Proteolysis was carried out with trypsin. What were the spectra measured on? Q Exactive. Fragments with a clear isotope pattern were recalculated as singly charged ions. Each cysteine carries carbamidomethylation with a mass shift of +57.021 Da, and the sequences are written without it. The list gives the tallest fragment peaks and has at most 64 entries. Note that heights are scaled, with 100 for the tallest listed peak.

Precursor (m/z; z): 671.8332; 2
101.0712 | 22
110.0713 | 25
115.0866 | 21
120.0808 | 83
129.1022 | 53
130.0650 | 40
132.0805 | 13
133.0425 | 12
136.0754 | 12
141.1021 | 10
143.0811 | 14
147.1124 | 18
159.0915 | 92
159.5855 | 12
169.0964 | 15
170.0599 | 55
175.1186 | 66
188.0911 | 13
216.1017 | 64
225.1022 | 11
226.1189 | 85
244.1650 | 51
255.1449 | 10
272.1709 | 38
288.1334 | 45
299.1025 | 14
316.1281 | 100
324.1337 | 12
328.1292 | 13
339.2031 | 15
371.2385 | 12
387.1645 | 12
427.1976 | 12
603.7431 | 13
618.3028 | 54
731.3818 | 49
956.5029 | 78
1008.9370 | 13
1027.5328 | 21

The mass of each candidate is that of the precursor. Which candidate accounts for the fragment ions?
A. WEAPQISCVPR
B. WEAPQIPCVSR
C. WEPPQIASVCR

WEAPQISCVPR, labeled A.

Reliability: near certain
Marked peaks: 316.1281 b2+, 159.0915 W immonium, 226.1189 internal PQ, 956.5029 y8+, 175.1186 y1+, 618.3028 y5+, 731.3818 y6+, 288.1334 a2+, 272.1709 y2+, 101.0712 Q immonium, 1027.5328 y9+, 169.0964 internal AP, 339.2031 internal PQI, 371.2385 y3+, 133.0425 C(cam) immonium, 387.1645 b3+, 255.1449 y2-NH3+, 141.1021 internal AP-CO